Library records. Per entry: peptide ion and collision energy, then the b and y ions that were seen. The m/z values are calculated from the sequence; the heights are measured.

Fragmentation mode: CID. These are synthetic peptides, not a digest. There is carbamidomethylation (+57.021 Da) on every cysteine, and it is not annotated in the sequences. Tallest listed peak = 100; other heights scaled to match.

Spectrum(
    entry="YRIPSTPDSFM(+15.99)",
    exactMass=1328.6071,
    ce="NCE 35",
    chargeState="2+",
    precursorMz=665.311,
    peak_list=[(1166.551, 1, "y10"), (1164.568, 30, "b10"), (1017.500, 14, "b9"), (1010.450, 19, "y9"), (930.468, 14, "b8"), (897.366, 51, "y8"), (815.441, 1, "b7"), (800.313, 2, "y7"), (718.388, 92, "b6"), (713.281, 11, "y6"), (617.341, 14, "b5"), (612.233, 100, "y5"), (583.779, 1, "y10 2+"), (582.788, 13, "b10 2+"), (530.309, 5, "b4"), (515.181, 2, "y4"), (509.254, 1, "b9 2+"), (433.256, 51, "b3"), (408.224, 1, "b7 2+"), (400.154, 5, "y3"), (320.172, 24, "b2"), (313.122, 11, "y2")]
)

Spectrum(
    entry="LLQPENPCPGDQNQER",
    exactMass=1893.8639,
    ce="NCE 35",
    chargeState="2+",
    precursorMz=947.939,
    peak_list=[(1720.760, 1, "b15"), (1668.703, 1, "y14"), (1591.717, 1, "b14"), (1540.645, 20, "y13"), (1463.658, 1, "b13"), (1443.592, 1, "y12"), (1349.615, 1, "b12"), (1314.549, 8, "y11"), (1221.557, 4, "b11"), (1200.506, 31, "y10"), (1106.530, 1, "b10"), (1103.453, 3, "y9"), (1049.508, 1, "b9"), (952.456, 1, "b8"), (943.423, 3, "y8"), (891.397, 1, "y15 2+"), (846.370, 1, "y7"), (834.855, 22, "y14 2+"), (792.425, 1, "b7"), (789.349, 3, "y6"), (770.826, 100, "y13 2+"), (695.372, 8, "b6"), (674.322, 11, "y5"), (657.778, 6, "y11 2+"), (600.757, 2, "y10 2+"), (581.329, 2, "b5"), (546.263, 3, "y4"), (472.215, 1, "y8 2+"), (452.287, 1, "b4"), (432.220, 1, "y3"), (355.234, 3, "b3"), (304.162, 1, "y2")]
)

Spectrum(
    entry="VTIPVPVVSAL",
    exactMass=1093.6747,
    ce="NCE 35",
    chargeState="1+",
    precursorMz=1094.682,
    peak_list=[(995.614, 1, "y10"), (963.587, 7, "b10"), (894.566, 13, "y9"), (892.550, 4, "b9"), (805.518, 5, "b8"), (781.482, 100, "y8"), (706.450, 5, "b7"), (684.429, 1, "y7"), (607.381, 1, "b6"), (585.361, 65, "y6"), (510.329, 3, "b5"), (488.308, 1, "y5"), (389.239, 1, "y4")]
)

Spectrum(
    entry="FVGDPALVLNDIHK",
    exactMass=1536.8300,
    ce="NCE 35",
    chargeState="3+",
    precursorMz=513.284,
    peak_list=[(1254.673, 1, "b12"), (1141.589, 1, "b11"), (1119.652, 1, "y10"), (1026.562, 1, "b10"), (1022.599, 1, "y9"), (951.562, 3, "y8"), (912.519, 1, "b9"), (838.478, 12, "y7"), (799.435, 6, "b8"), (739.410, 19, "y6"), (700.366, 9, "b7"), (696.370, 77, "b13 2+"), (695.888, 77, "y13 2+"), (626.326, 13, "y5"), (617.843, 13, "y11 2+"), (587.282, 4, "b6"), (560.330, 51, "y10 2+"), (476.285, 4, "y8 2+"), (419.193, 13, "b4"), (397.256, 5, "y3"), (370.208, 4, "y6 2+"), (313.666, 2, "y5 2+"), (304.166, 2, "b3"), (284.172, 3, "y2"), (247.144, 100, "b2"), (199.132, 2, "y3 2+"), (147.113, 1, "y1")]
)

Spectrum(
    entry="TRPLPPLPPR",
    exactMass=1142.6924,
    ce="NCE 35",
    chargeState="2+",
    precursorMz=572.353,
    peak_list=[(1042.652, 1, "y9"), (969.588, 8, "b9"), (886.551, 100, "y8"), (872.535, 3, "b8"), (789.498, 4, "y7"), (775.482, 25, "b7"), (676.414, 22, "y6"), (662.398, 1, "b6"), (579.361, 3, "y5"), (565.346, 4, "b5"), (521.830, 5, "y9 2+"), (485.298, 4, "b9 2+"), (482.309, 3, "y4"), (468.293, 8, "b4"), (395.253, 1, "y7 2+"), (388.245, 1, "b7 2+"), (369.224, 6, "y3"), (355.209, 2, "b3"), (338.711, 13, "y6 2+"), (290.184, 1, "y5 2+"), (283.176, 3, "b5 2+"), (272.172, 3, "y2"), (258.156, 21, "b2"), (175.119, 6, "y1")]
)

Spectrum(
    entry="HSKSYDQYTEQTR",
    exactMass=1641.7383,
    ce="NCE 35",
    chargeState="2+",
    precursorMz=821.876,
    peak_list=[(1505.687, 8, "y12"), (1468.634, 3, "b12"), (1418.655, 37, "y11"), (1367.586, 3, "b11"), (1290.560, 74, "y10"), (1239.528, 8, "b10"), (1203.528, 28, "y9"), (1110.485, 3, "b9"), (1040.464, 26, "y8"), (1009.437, 7, "b8"), (925.437, 100, "y7"), (846.374, 5, "b7"), (797.379, 24, "y6"), (753.347, 74, "y12 2+"), (734.821, 1, "b12 2+"), (718.315, 69, "b6"), (709.831, 60, "y11 2+"), (684.297, 1, "b11 2+"), (634.315, 17, "y5"), (620.267, 1, "b10 2+"), (603.289, 5, "b5"), (602.267, 1, "y9 2+"), (533.268, 7, "y4"), (505.222, 1, "b8 2+"), (463.222, 1, "y7 2+"), (440.225, 2, "b4"), (404.225, 11, "y3"), (399.193, 1, "y6 2+"), (353.193, 6, "b3"), (276.167, 2, "y2")]
)

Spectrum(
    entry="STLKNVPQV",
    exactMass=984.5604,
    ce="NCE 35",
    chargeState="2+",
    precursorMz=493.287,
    peak_list=[(898.536, 1, "y8"), (868.489, 11, "b8"), (797.488, 16, "y7"), (740.430, 10, "b7"), (684.404, 10, "y6"), (643.377, 69, "b6"), (556.309, 2, "y5"), (544.309, 3, "b5"), (449.771, 5, "y8 2+"), (442.266, 6, "y4"), (434.748, 100, "b8 2+"), (430.266, 4, "b4"), (399.248, 14, "y7 2+"), (370.719, 4, "b7 2+"), (343.198, 73, "y3"), (322.192, 1, "b6 2+"), (302.171, 3, "b3"), (246.145, 5, "y2"), (189.087, 6, "b2")]
)

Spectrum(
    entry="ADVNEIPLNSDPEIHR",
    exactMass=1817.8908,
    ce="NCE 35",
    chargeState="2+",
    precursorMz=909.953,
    peak_list=[(1644.786, 2, "b15"), (1533.766, 1, "y13"), (1507.728, 2, "b14"), (1419.723, 1, "y12"), (1394.643, 1, "b13"), (1290.680, 6, "y11"), (1177.596, 100, "y10"), (1168.548, 5, "b11"), (1080.543, 1, "y9"), (1053.521, 1, "b10"), (967.459, 5, "y8"), (966.489, 1, "b9"), (874.434, 1, "y15 2+"), (853.416, 5, "y7"), (852.446, 2, "b8"), (816.921, 15, "y14 2+"), (767.386, 3, "y13 2+"), (766.384, 2, "y6"), (739.362, 1, "b7"), (710.365, 1, "y12 2+"), (651.357, 28, "y5"), (645.844, 3, "y11 2+"), (642.309, 14, "b6"), (589.302, 3, "y10 2+"), (554.305, 1, "y4"), (529.225, 8, "b5"), (484.233, 1, "y8 2+"), (425.262, 1, "y3"), (400.183, 1, "b4"), (312.178, 2, "y2"), (286.140, 1, "b3")]
)

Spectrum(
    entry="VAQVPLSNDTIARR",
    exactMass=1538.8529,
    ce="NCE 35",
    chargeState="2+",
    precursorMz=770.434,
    peak_list=[(1440.792, 1, "y13"), (1369.755, 1, "y12"), (1365.749, 24, "b13"), (1241.696, 2, "y11"), (1209.647, 1, "b12"), (1142.628, 33, "y10"), (1138.610, 1, "b11"), (1045.575, 2, "y9"), (1025.526, 1, "b10"), (932.491, 4, "y8"), (924.479, 18, "b9"), (845.459, 2, "y7"), (809.452, 2, "b8"), (731.416, 7, "y6"), (720.900, 15, "y13 2+"), (695.409, 6, "b7"), (685.381, 12, "y12 2+"), (683.378, 2, "b13 2+"), (621.352, 13, "y11 2+"), (616.389, 100, "y5"), (608.377, 3, "b6"), (571.817, 45, "y10 2+"), (523.291, 3, "y9 2+"), (515.341, 3, "y4"), (495.293, 3, "b5"), (466.749, 3, "y8 2+"), (423.233, 1, "y7 2+"), (402.257, 1, "y3"), (398.240, 12, "b4"), (331.220, 2, "y2"), (299.171, 38, "b3")]
)